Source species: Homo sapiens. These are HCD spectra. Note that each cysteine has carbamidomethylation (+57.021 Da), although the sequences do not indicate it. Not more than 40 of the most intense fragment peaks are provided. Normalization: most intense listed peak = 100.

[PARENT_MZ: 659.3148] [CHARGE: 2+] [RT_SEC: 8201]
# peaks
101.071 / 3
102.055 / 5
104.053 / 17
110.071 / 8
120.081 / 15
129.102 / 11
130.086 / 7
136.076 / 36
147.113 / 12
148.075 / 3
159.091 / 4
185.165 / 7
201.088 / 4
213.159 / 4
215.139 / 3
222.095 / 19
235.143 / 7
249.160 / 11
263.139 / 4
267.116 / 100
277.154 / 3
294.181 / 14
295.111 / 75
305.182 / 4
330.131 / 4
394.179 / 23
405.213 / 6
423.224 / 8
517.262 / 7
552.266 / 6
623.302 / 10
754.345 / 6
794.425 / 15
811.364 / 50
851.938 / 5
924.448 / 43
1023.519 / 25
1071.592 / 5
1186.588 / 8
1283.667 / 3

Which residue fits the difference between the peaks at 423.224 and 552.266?
The gap equals 129.042 and corresponds to glutamate (E), which has a residue mass of 129.043.

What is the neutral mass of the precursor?
Mass (neutral) 1316.615 Da, computed as (m/z − 1.00728) × 2.

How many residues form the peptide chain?
Length: 11 residues.

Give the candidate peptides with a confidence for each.
- MYVLGMAEEFK (0.99)

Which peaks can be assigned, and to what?
102.055 → Imm-E
104.053 → Imm-M
120.081 → Imm-F
129.102 → y1-H2O
130.086 → y1-NH3
136.076 → Imm-Y
147.113 → y1
185.165 → internal VL-CO
201.088 → internal AE
213.159 → internal VL
235.143 → internal YV-CO
263.139 → internal YV
267.116 → a2
277.154 → y2-NH3
294.181 → y2
295.111 → b2
330.131 → internal AEE
394.179 → b3
405.213 → y3-H2O
423.224 → y3
552.266 → y4
623.302 → y5
754.345 → y6
811.364 → y7
924.448 → y8
1023.519 → y9
1186.588 → y10